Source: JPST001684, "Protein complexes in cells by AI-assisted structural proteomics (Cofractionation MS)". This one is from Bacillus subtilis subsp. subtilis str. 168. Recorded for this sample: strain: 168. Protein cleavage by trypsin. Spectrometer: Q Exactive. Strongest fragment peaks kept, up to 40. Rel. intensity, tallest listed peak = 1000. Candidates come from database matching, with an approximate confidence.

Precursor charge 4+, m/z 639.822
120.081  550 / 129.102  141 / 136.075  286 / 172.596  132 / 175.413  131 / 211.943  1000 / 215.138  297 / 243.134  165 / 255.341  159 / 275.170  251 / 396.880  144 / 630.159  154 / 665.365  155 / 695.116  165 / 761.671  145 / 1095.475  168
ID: KQGMSLYEALINLFNEYGFYR
Confidence in the match: tentative
Neutral mass: 2555.259 Da
Fragment matches: 243.134: y3²⁺; 1095.475: y8; 120.081: b2-H2O²⁺; 136.075: imm(Y)